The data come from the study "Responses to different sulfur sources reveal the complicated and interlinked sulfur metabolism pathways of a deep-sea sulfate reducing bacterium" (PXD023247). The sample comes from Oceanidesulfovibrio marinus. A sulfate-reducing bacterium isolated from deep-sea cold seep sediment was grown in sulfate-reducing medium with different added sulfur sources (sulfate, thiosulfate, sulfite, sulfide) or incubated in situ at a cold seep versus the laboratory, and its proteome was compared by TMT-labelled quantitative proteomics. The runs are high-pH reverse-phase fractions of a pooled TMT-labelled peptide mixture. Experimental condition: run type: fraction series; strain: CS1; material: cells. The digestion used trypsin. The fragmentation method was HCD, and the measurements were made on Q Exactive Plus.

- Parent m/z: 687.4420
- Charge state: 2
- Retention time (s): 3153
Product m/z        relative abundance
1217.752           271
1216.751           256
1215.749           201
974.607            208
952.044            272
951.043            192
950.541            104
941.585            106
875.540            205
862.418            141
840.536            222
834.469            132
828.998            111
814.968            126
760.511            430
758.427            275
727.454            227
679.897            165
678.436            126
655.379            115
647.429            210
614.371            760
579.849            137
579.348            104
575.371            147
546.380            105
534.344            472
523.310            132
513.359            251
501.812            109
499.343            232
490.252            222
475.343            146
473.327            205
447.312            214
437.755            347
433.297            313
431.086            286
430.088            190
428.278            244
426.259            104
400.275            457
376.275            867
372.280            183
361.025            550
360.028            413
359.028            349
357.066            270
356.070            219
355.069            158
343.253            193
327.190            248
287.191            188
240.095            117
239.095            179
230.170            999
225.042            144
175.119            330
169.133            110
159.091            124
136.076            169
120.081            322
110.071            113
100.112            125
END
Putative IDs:
1. [TMT6plex]-GIVDLITGK[TMT6plex]	high, 99%
Calculated mass: 1372.8695 Da
Matched intensity: 40%
Bond coverage: 8 of 8
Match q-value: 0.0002
Precursor neutral mass: 1372.869 Da
Stretches of unproven order: none
Fragment annotation:
ion	m/z
y1+	376.275
y2+	433.297
y3+	534.344
y4+	647.429
y5+	760.511
y6+	875.540
y7+	974.607
b1+	287.191
b2+	400.275
b3+	499.343
b4+	614.371
b5+	727.454
b6+	840.536
b7+	941.585
a2+	372.280
parent-H2O++	678.436
tag ion	230.170